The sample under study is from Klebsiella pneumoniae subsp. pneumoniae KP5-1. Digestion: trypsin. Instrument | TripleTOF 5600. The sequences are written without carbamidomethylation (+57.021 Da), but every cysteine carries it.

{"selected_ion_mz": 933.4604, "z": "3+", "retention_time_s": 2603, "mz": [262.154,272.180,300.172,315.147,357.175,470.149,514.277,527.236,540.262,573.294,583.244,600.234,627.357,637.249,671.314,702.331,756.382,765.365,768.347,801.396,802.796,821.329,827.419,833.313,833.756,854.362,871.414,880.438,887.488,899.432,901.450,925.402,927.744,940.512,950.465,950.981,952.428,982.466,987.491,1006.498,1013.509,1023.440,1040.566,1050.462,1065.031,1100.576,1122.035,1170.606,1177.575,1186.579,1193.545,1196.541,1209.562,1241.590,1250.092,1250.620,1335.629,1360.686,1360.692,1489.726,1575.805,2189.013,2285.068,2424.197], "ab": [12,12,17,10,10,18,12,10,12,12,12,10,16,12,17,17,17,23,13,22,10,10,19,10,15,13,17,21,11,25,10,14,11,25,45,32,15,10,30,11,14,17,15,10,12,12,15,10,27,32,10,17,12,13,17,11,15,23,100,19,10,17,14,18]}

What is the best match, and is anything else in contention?
IWQQDDLPAELEPYISVVEHFNR
Confidence: 99%

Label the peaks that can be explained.
mz,ion
573.294,y4
702.331,y5
801.396,y6
987.491,y8
1100.576,y9
1360.692,y11
1489.726,y12
950.465,y16++
1122.035,y19++
1250.092,y21++
300.172,b2
671.314,b5
899.432,b7
1196.541,b10
1177.575,y20-NH3++
1241.590,y21-NH3++
768.347,b6-H2O
1050.462,b9-NH3
272.180,a2
871.414,a7
315.147,internal-WQ
540.262,internal-PAELE
950.981,y16++ M+1

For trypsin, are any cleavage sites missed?
Zero.

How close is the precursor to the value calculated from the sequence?
m/z (calc) = 933.4643; error = -4.2 ppm.

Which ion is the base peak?
What appears at m/z 1360.692 is y11, namely the last 11 residues (PYISVVEHFNR), charge 1+.

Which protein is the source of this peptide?
Putative DNA processing protein (NCTC5047_03582, A0A377XL79), residues 68 to 90 (other genes whose proteins hold it: 2).